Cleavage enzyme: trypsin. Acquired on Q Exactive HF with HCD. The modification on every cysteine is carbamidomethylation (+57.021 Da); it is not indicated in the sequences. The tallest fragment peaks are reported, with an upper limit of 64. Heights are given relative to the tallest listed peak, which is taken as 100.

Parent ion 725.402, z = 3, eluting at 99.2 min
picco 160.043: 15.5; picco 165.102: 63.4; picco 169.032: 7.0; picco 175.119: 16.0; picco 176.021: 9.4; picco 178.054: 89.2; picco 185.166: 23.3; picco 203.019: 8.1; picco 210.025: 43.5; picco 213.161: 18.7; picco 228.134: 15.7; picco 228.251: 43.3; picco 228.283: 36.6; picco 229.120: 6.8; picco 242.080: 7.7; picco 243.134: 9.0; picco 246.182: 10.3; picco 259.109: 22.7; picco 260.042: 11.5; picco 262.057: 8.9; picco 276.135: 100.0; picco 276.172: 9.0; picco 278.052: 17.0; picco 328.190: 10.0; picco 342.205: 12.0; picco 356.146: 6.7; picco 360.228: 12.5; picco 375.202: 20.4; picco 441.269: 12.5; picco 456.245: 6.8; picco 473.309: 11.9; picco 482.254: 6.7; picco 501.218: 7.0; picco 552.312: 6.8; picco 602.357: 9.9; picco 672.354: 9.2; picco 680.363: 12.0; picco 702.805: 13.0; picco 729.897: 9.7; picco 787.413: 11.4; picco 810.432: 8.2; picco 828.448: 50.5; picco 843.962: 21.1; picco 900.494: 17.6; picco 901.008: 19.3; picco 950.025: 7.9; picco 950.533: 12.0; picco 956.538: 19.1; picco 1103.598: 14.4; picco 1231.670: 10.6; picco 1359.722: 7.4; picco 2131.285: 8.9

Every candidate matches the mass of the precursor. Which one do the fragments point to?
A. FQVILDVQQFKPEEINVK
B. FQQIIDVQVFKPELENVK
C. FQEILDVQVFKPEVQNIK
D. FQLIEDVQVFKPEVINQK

Candidate A. Counting the matched b and y ions gives 18 for A, 9 for B, 3 for C and 4 for D.

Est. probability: 99%
Ion assignments:
  246.182 y2
  259.109 b2-NH3
  276.135 b2
  342.205 int ILD
  356.146 int PEE
  360.228 y3
  375.202 b3
  441.269 int VILD
  456.245 int LDVQ
  473.309 y4
  552.312 y9^2
  602.357 y5
  680.363 y11^2
  729.897 y12^2
  787.413 y13^2
  810.432 y7-H2O
  828.448 y7
  843.962 y14^2
  900.494 y15^2
  950.025 y16^2
  950.533 y16^2+i
  956.538 y8
  1103.598 y9
  1231.670 y10
  1359.722 y11